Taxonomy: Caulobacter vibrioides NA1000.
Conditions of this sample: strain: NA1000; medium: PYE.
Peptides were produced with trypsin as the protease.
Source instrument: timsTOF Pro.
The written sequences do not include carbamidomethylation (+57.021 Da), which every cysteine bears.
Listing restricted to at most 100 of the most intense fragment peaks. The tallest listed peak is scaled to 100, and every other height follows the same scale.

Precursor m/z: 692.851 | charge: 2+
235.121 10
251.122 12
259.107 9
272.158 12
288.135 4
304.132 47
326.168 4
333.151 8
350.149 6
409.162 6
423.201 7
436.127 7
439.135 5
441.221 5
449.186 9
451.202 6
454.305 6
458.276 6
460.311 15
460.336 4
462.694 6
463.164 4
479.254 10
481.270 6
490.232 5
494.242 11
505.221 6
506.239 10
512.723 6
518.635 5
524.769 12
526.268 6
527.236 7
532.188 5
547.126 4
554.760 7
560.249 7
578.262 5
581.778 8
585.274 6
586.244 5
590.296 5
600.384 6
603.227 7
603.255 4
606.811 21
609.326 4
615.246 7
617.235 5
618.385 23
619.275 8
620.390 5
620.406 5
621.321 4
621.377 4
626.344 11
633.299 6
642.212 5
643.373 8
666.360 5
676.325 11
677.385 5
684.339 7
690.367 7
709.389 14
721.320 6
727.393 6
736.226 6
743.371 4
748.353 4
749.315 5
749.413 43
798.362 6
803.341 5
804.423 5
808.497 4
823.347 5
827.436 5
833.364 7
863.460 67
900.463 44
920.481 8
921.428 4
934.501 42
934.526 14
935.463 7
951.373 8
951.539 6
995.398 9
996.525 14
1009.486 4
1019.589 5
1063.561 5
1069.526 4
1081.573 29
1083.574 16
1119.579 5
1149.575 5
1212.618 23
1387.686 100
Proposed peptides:
1. TAMFANMSASLIK (0.99)
PTMs: none | Chemical formula: C60H101N15O18S2 | Theoretical neutral mass: 1383.6890 Da | Matched intensity: 33% | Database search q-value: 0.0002 | Protein's organism: Caulobacter vibrioides | Residues whose order the peaks leave open: T1-A2, S8-A9, S10-K13
Ions assigned:
304.132 → b3
451.202 → b4
460.311 → y4
606.811 → y11++
618.385 → y6
684.339 → prec-NH3++
749.315 → b7-H2O
749.413 → y7
863.460 → y8
934.501 → y9
995.398 → b10-NH3
1063.561 → y10-H2O
1081.573 → y10
1212.618 → y11